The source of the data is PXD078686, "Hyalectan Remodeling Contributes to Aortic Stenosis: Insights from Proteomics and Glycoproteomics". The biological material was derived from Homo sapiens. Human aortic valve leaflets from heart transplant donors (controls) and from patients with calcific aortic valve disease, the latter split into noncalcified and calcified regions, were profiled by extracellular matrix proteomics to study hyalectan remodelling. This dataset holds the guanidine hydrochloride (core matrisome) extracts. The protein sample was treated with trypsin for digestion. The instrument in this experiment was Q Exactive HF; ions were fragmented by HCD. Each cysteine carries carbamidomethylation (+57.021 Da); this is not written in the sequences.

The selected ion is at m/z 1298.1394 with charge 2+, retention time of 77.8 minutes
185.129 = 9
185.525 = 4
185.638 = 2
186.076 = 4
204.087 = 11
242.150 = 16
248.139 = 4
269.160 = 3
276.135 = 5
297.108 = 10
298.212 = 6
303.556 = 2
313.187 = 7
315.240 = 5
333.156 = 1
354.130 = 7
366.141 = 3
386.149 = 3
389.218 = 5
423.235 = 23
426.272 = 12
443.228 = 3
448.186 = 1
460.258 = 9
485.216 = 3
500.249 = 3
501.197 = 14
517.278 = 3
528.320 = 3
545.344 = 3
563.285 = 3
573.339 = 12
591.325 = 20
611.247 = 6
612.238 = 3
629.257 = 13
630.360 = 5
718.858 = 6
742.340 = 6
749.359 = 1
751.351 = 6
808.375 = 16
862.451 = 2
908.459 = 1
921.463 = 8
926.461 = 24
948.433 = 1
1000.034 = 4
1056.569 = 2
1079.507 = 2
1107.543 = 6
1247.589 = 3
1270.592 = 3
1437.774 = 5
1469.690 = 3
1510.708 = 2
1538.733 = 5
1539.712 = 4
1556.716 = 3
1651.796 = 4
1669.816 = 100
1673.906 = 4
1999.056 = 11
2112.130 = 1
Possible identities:
* TVDPPYPRSIAQYWLGCPAPGHL	90%
PTMs: only the fixed ones
Calculated mass: 2594.2740 Da
Bonds covered: 10 of 22
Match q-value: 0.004
Protein's organism: Homo sapiens
Precursor neutral mass: 2594.264 Da
Peak identities:
- internal IA, 185.129
- y2, 269.160
- internal IAQ, 313.187
- internal GCPA, 386.149
- y4, 423.235
- y6, 591.325
- y7, 751.351
- y8, 808.375
- b8-18, 908.459
- y9, 921.463
- b8, 926.461
- y10, 1107.543
- y11, 1270.592
- y13, 1469.690
- y15-18, 1651.796
- y15, 1669.816